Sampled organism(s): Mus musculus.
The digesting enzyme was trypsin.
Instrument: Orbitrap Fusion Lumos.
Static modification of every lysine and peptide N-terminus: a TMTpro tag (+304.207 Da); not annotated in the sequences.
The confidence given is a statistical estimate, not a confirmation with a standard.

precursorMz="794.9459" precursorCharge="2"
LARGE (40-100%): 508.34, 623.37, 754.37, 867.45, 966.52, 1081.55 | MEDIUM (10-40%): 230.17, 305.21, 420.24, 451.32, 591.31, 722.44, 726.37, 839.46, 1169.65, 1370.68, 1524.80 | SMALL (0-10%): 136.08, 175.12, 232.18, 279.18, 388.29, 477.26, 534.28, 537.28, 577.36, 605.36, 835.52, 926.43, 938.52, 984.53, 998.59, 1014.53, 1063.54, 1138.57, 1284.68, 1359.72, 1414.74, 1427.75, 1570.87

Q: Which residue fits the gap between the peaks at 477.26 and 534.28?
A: Subtraction gives 57.02, which matches the residue mass of glycine (G) (57.02).

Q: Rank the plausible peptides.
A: DGGGYIVN[+0.9840]GK
Reliability: secure
Not ruled out: none found

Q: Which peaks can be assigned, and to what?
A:
  508.34 y2+
  623.37 y3+
  754.37 b5+
  867.45 b6+
  1081.55 b8+
  966.52 b7+
  420.24 b1+
  722.44 y4+
  726.37 a5+
  305.21 intact tag
  591.31 b4+
  451.32 y1+
  839.46 a6+
  1169.65 y9+
  835.52 y5+
  477.26 b2+
  534.28 b3+
  1138.57 b9+
  938.52 a7+
  605.36 y3-H2O+
  998.59 y6+
  136.08 Y immonium
  1063.54 b8-H2O+

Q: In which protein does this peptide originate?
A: Acyl-CoA dehydrogenase family member 11 (Acad11, Q80XL6), residues 525 to 534.

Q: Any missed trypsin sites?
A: No.